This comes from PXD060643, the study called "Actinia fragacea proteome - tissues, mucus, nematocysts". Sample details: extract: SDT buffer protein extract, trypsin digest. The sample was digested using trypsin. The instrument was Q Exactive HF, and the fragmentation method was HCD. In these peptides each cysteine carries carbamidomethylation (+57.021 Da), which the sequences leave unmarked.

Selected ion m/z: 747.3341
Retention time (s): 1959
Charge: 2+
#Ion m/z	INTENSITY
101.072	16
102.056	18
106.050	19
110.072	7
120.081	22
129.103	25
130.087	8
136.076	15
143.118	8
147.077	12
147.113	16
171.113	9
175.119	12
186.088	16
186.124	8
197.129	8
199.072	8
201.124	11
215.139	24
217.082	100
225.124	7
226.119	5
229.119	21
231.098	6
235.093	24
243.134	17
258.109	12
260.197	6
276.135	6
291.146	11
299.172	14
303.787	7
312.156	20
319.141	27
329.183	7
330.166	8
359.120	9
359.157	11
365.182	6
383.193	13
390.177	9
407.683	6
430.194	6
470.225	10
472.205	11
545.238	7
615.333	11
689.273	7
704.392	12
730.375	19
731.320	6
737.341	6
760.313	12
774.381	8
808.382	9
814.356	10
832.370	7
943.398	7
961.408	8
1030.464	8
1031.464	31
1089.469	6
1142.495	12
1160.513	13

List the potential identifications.
ELSASN(deam)GATEQAVES (good)

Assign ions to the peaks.
101.072 (Imm-Q), 102.056 (a1), 106.050 (y1), 215.139 (a2), 217.082 (y2-H2O), 225.124 (b2-H2O), 235.093 (y2), 243.134 (b2), 299.172 (internal-QAV), 312.156 (b3-H2O), 330.166 (b3), 359.157 (internal-TEQ), 383.193 (b4-H2O), 430.194 (internal-ATEQ), 470.225 (b5-H2O), 731.320 (b8), 814.356 (b9-H2O), 832.370 (b9), 943.398 (b10-H2O), 961.408 (b10), 1089.469 (b11), 1142.495 (b12-H2O), 1160.513 (b12)

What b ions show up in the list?
b2, b3, b8, b9, b10, b11 and b12.

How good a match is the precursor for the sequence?
The expected m/z is 747.3337, making the error +0.5 ppm.

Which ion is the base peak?
Ion y2-H2O is the peak at m/z 217.082: the last 2 residues (ES), charge 1+ after loss of water.

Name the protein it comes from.
Neurofilament heavy polypeptide-like (LOC116292347, A0A6P8HI19, Actinia tenebrosa), residues 125 to 139.